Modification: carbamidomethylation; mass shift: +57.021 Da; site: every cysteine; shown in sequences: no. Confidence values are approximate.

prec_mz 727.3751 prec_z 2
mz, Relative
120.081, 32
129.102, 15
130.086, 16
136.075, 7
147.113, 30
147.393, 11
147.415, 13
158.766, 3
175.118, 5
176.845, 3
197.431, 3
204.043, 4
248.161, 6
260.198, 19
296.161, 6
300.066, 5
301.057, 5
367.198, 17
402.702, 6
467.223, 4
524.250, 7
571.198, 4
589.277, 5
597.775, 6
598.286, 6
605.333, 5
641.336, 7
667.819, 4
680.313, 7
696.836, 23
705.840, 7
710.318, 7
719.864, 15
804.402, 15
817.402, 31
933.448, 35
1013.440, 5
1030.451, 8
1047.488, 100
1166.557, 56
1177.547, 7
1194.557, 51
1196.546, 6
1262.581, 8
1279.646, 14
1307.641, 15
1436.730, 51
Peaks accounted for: y1 at 147.11 | y2 at 260.20 | b5 at 641.34 | b6 at 804.40 | b6++ at 402.70 | b7 at 933.45 | b7++ at 467.22 | b8 at 1047.49 | b8++ at 524.25 | b9 at 1194.56 | b9++ at 597.78 | b10 at 1307.64 | y1-H2O at 129.10 | y1-NH3 at 130.09 | b8-NH3 at 1030.45 | b9-NH3 at 1177.55 | b9-NH3++ at 589.28 | a9 at 1166.56 | a10 at 1279.65 | imm F at 120.08 | imm Y at 136.08
Suggested sequence: QRIENYENFLK
Assignment confidence: confident
Mods: none; Formula: C65H100N18O20; Monoisotopic mass: 1452.7361 Da; Intensity explained: 64%; Bond coverage: 6 of 10; Order not fixed by the main ion series: Q1-N5

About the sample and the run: The study covers Spodoptera frugiperda and Trichoplusia ni. Sample details: strain: High Five; material: cells; extract: tryptic peptides, high pH reversed-phase prefractionated; method: MaxQuant Andromeda peak list, HCD FTMS. Enzyme: trypsin. Fragments with a clear isotope pattern were recalculated as singly charged ions.